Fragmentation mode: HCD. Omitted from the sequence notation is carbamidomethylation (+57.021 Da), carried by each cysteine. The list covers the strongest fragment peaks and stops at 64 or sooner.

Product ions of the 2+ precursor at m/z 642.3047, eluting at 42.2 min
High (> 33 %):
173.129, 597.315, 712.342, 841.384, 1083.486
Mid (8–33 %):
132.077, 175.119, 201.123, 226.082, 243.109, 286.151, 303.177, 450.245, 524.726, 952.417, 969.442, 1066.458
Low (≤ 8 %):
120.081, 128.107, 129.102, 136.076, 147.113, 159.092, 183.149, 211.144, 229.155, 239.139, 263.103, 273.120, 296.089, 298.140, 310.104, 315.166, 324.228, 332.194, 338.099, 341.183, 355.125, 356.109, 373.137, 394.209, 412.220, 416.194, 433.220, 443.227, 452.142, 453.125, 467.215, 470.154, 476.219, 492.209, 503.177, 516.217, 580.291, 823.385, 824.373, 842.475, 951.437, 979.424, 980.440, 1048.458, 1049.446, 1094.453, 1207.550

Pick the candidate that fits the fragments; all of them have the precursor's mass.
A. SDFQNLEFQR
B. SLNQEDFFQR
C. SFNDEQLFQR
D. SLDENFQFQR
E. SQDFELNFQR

Answer: B

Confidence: 99%
Peak annotations:
173.129  a2
597.315  y4
712.342  y5
841.384  y6
1083.486  y8
175.119  y1
201.123  b2
969.442  y7
450.245  y3
1066.458  y8-NH3
303.177  y2
952.417  y7-NH3
243.109  NQ internal
286.151  y2-NH3
120.081  imm(F)
476.219  y7-H2O++
315.166  b3
433.220  y3-NH3
580.291  y4-NH3
951.437  y7-H2O
298.140  b3-NH3
355.125  QED-H2O internal
263.103  DF internal
443.227  b4
373.137  QED internal